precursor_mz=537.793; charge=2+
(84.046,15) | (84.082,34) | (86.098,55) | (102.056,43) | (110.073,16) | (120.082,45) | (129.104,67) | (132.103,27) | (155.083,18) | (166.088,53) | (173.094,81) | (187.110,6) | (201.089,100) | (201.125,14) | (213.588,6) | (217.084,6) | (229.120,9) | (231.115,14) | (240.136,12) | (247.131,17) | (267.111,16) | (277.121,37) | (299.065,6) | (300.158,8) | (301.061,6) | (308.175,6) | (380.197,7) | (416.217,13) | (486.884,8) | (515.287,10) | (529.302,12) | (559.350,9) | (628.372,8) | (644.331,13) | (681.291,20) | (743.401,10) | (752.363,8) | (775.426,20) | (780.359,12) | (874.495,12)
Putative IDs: {"AEVSEKALDL": "99%"}
PTMs: none; Elemental formula: C46H79N11O18; Monoisotopic mass: 1073.5605 Da; Share of listed intensity explained: 52%; Cleavages seen: 6 of 9; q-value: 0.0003; From protein: Serine/threonine-protein kinase Chk2 (CHEK2, O96017); Neutral mass: 1073.571 Da; Residues whose order the peaks leave open: A1-E2, S4-E5, A7-L8
Annotated peaks:
84.046,imm. E-H2O
84.082,imm. K-NH3
86.098,imm. L/I
102.056,imm. E
132.103,y1
173.094,a2
201.089,b2
229.120,y2-H2O
247.131,y2
300.158,b3
416.217,internal SEKA
559.350,y5
644.331,b6
775.426,y7
874.495,y8

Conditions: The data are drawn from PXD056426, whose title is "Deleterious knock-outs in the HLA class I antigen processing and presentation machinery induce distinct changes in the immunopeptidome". Sample source (organism): Homo sapiens. Conditions of this sample: strain: HAP1; material: cultured cells; extract: HLA class I immunopeptides (W6/32 immunoprecipitation). Data were acquired on peptides that had not been treated with a protease. Note that the data were acquired on Q Exactive HF with HCD fragmentation.